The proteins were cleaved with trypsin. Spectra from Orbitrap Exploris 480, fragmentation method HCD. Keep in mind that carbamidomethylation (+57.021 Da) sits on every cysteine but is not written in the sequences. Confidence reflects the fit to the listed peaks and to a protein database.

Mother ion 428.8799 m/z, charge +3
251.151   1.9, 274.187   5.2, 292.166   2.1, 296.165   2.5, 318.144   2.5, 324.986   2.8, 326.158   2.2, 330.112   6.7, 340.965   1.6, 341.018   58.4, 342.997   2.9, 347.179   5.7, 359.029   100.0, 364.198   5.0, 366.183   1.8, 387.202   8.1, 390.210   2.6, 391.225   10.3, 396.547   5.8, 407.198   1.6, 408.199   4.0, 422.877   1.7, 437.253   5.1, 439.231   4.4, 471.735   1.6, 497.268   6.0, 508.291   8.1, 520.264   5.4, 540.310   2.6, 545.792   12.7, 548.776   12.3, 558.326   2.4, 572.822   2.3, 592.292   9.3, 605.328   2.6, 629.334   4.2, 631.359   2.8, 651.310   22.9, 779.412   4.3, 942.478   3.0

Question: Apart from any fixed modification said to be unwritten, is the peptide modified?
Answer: None to report.

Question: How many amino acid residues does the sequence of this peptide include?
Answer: It contains 11 residues.

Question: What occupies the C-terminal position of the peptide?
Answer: Residue: arginine (R).

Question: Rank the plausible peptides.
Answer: TSGPYKPDTYR (0.99)

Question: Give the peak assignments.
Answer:
* 439.231 = y3+
* 651.310 = y5+
* 326.158 = y5++
* 779.412 = y6+
* 390.210 = y6++
* 942.478 = y7+
* 471.735 = y7++
* 520.264 = y8++
* 347.179 = y8+++
* 548.776 = y9++
* 592.292 = y10++
* 366.183 = b7++
* 422.877 = precursor-H2O+++
* 318.144 = int. GPY